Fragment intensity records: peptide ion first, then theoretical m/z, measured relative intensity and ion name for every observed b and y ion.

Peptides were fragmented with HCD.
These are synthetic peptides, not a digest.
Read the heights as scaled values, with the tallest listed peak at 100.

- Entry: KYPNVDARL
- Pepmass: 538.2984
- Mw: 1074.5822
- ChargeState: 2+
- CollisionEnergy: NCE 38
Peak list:
pic 132.102 intensité 1 y1
pic 288.203 intensité 2 y2
pic 292.166 intensité 7 b2
pic 359.240 intensité 57 y3
pic 392.719 intensité 13 y7^2+
pic 474.267 intensité 12 y4
pic 573.336 intensité 11 y5
pic 687.378 intensité 27 y6
pic 717.357 intensité 1 b6
pic 784.431 intensité 100 y7
pic 947.495 intensité 12 y8

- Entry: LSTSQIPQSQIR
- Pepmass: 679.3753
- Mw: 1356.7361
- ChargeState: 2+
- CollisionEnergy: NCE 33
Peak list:
pic 175.119 intensité 5 y1
pic 201.123 intensité 3 b2
pic 288.203 intensité 2 y2
pic 302.171 intensité 1 b3
pic 364.706 intensité 4 y6^2+
pic 389.203 intensité 1 b4
pic 416.262 intensité 1 y3
pic 421.248 intensité 1 y7^2+
pic 485.277 intensité 1 y8^2+
pic 503.294 intensité 3 y4
pic 517.262 intensité 6 b5
pic 630.346 intensité 2 b6
pic 631.352 intensité 2 y5
pic 728.405 intensité 100 y6
pic 841.489 intensité 14 y7
pic 969.548 intensité 5 y8
pic 1056.580 intensité 6 y9
pic 1070.548 intensité 1 b10
pic 1157.627 intensité 2 y10
pic 1244.659 intensité 1 y11

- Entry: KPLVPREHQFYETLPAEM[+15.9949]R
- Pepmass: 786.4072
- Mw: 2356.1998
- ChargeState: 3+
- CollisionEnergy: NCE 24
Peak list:
pic 175.119 intensité 30 y1
pic 226.155 intensité 20 b2
pic 322.154 intensité 30 y2
pic 339.239 intensité 10 b3
pic 438.307 intensité 41 b4
pic 543.314 intensité 28 b9^2+
pic 616.849 intensité 33 b10^2+
pic 619.287 intensité 100 y5
pic 698.380 intensité 32 b11^2+
pic 732.371 intensité 31 y6
pic 762.902 intensité 33 b12^2+
pic 813.425 intensité 30 b13^2+
pic 833.419 intensité 30 y7
pic 869.967 intensité 93 b14^2+
pic 960.457 intensité 90 y15^2+
pic 962.461 intensité 15 y8
pic 1009.991 intensité 25 y16^2+
pic 1018.534 intensité 24 b17^2+
pic 1066.533 intensité 46 y17^2+
pic 1115.060 intensité 99 y18^2+
pic 1125.525 intensité 20 y9

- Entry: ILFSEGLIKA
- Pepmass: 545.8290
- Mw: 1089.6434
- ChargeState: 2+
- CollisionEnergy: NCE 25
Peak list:
pic 218.150 intensité 11 y2
pic 227.175 intensité 59 b2
pic 331.234 intensité 3 y3
pic 374.244 intensité 5 b3
pic 432.745 intensité 10 y8^2+
pic 444.318 intensité 1 y4
pic 461.276 intensité 1 b4
pic 489.287 intensité 3 y9^2+
pic 501.340 intensité 5 y5
pic 590.318 intensité 1 b5
pic 630.382 intensité 4 y6
pic 647.340 intensité 5 b6
pic 717.414 intensité 20 y7
pic 760.424 intensité 4 b7
pic 864.483 intensité 100 y8
pic 873.508 intensité 4 b8
pic 977.567 intensité 13 y9

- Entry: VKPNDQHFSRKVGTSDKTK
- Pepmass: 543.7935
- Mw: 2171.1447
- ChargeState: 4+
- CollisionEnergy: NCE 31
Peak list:
pic 147.113 intensité 14 y1
pic 228.171 intensité 9 b2
pic 248.160 intensité 10 y2
pic 376.255 intensité 8 y3
pic 497.607 intensité 2 y13^3+
pic 540.294 intensité 2 y14^3+
pic 603.844 intensité 4 y11^2+
pic 605.310 intensité 5 b10^2+
pic 616.650 intensité 7 y16^3+
pic 649.001 intensité 100 y17^3+
pic 677.378 intensité 9 y12^2+
pic 691.699 intensité 3 y18^3+
pic 736.384 intensité 7 y7
pic 745.907 intensité 7 y13^2+
pic 809.937 intensité 5 y14^2+
pic 835.452 intensité 2 y8
pic 867.450 intensité 8 y15^2+
pic 924.472 intensité 9 y16^2+